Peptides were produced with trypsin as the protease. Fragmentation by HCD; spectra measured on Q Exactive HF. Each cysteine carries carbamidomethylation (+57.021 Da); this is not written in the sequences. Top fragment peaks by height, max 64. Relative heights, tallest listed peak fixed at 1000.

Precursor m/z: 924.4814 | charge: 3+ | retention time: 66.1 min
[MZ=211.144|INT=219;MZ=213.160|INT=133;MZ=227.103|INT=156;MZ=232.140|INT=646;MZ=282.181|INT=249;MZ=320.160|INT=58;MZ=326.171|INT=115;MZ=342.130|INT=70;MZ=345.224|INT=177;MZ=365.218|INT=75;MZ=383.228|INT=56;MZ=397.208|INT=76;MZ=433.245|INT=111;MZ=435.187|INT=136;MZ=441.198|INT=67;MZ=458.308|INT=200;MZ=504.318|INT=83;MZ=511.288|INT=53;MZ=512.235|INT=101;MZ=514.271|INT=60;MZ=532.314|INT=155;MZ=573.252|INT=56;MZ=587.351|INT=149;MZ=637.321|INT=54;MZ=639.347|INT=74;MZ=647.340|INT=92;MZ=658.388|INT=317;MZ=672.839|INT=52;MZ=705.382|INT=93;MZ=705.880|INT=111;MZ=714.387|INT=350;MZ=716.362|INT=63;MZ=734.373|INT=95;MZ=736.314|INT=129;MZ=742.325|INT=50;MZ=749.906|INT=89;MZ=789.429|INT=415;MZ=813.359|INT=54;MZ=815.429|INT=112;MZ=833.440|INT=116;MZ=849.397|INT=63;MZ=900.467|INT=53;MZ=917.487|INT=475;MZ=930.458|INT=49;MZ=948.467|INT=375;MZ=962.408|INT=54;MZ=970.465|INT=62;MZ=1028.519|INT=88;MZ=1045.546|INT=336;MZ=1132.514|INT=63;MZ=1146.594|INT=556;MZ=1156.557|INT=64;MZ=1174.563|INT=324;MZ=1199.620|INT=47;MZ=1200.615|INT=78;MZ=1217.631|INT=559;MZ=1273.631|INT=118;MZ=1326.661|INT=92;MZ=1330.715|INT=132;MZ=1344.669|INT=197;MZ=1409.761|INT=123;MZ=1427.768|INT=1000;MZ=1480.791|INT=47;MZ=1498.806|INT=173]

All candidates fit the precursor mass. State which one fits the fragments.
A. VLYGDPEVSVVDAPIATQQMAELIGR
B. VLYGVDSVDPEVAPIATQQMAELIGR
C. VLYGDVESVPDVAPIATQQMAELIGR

Candidate B. Looking at matched b and y ions, we get 19 for A, 25 for B and 21 for C.

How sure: 0.99
Annotation: 211.144 int. PI, 213.160 b(2), 227.103 int. PE, 232.140 y(2), 282.181 int. API, 320.160 int. YGV, 326.171 int. PEV, 342.130 int. DPE, 345.224 y(3), 383.228 int. PIAT, 397.208 int. PEVA, 433.245 b(4), 435.187 int. YGVD, 441.198 int. VDPE, 458.308 y(4), 504.318 a(5), 511.288 int. PIATQ, 514.271 y(9)-H2O²⁺, 532.314 b(5), 587.351 y(5), 639.347 int. PIATQQ, 647.340 b(6), 658.388 y(6), 705.382 y(13)-H2O²⁺, 705.880 y(13)-NH3²⁺, 714.387 y(13)²⁺, 716.362 b(7)-H2O, 734.373 b(7), 749.906 y(14)²⁺, 789.429 y(7), 815.429 b(8)-H2O, 833.440 b(8), 900.467 y(8)-NH3, 917.487 y(8), 930.458 b(9)-H2O, 948.467 b(9), 1028.519 y(9)-NH3, 1045.546 y(9), 1146.594 y(10), 1156.557 b(11)-H2O, 1174.563 b(11), 1199.620 y(11)-H2O, 1200.615 y(11)-NH3, 1217.631 y(11), 1273.631 b(12), 1326.661 b(13)-H2O, 1330.715 y(12), 1344.669 b(13), 1409.761 y(13)-H2O, 1427.768 y(13), 1480.791 y(14)-H2O, 1498.806 y(14)